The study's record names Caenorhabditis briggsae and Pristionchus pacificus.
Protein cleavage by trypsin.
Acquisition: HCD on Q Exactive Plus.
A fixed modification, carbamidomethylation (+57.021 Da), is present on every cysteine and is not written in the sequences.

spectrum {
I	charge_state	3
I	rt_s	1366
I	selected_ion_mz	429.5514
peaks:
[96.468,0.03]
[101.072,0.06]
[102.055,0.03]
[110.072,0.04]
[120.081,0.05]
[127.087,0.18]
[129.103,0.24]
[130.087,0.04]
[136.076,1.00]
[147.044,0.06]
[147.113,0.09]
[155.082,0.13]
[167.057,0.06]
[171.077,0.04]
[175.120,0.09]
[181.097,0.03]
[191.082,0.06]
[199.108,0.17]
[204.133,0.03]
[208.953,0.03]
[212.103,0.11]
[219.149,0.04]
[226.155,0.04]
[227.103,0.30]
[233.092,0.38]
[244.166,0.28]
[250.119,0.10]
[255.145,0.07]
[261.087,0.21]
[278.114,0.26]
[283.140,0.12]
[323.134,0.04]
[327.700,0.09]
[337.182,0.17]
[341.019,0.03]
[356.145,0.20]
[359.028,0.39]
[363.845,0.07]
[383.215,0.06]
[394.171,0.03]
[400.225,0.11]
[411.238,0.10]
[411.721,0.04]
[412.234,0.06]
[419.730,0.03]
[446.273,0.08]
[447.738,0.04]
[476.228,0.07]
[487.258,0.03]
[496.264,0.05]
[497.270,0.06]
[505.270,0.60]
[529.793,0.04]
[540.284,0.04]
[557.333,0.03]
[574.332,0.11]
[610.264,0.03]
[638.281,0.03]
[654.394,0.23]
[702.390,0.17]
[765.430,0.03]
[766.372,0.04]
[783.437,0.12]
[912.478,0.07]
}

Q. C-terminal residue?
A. Lysine, i.e. K.

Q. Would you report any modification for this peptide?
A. The answer is no.

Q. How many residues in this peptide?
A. 11 residues in total.

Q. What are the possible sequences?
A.
- YNPEEPNAKPK 99%

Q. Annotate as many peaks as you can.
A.
- imm. E, 102.06
- y1-H2O, 129.10
- y1-NH3, 130.09
- imm. Y, 136.08
- y1, 147.11
- PE-CO internal, 199.11
- NP internal, 212.10
- y2-H2O, 226.16
- PE internal, 227.10
- y2, 244.17
- a2, 250.12
- b2-NH3, 261.09
- b2, 278.11
- PNA internal, 283.14
- y6++, 327.70
- y9+++, 337.18
- PEE internal, 356.15
- y7-H2O++, 383.22
- PNAK internal, 411.24
- y8-H2O++, 447.74
- y9-H2O++, 496.26
- y9++, 505.27
- PEEPNA internal, 638.28
- y6, 654.39
- y7-H2O, 765.43
- y7, 783.44
- y8, 912.48